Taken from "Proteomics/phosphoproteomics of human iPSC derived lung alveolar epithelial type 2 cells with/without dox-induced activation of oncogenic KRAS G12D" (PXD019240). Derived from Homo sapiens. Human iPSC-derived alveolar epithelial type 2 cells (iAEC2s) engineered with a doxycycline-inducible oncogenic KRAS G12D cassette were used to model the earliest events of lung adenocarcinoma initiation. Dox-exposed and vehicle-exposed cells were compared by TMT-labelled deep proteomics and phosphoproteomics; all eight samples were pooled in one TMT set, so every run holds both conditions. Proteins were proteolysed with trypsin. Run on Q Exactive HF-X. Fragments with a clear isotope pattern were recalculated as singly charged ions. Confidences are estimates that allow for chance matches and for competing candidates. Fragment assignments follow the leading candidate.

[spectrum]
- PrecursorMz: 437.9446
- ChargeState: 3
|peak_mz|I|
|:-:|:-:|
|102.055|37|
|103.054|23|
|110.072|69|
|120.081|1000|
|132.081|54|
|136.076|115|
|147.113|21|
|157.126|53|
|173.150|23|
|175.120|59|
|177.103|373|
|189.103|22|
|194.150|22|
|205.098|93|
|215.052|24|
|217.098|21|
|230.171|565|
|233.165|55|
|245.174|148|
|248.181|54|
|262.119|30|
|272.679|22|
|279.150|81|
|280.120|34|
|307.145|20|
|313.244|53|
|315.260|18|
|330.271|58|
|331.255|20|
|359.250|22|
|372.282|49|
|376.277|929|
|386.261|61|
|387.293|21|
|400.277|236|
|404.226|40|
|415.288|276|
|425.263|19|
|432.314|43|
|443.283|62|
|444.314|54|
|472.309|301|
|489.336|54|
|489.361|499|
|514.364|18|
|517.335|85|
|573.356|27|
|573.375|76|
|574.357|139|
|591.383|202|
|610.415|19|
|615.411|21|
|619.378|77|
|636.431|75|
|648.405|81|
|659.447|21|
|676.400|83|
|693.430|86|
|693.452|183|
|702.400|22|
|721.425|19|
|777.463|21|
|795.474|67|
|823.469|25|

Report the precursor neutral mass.
It is 1310.812 Da, since (m/z − 1.00728) × 3 gives that value.

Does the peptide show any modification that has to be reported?
Yep: a TMT 6/10/11-plex tag on K2 and a TMT 6/10/11-plex tag on K8.

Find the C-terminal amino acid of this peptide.
Lysine, symbol K.

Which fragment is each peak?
[(120.08, "immonium F"), (177.10, "int GF-CO"), (205.10, "int GF"), (230.17, "intact tag"), (262.12, "int GFG"), (359.25, "y(1)-NH3"), (376.28, "y(1)"), (387.29, "a(2)"), (415.29, "b(2)"), (444.31, "a(3)"), (472.31, "b(3)"), (489.36, "y(2)"), (591.38, "a(4)"), (619.38, "b(4)"), (636.43, "y(3)"), (648.41, "a(5)"), (676.40, "b(5)"), (693.45, "y(4)"), (795.47, "a(6)"), (823.47, "b(6)")]

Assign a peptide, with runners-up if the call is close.
  GK[TMT6plex]GFGFIK[TMT6plex] - confident, 99%

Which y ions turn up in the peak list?
y1, y2, y3 and y4.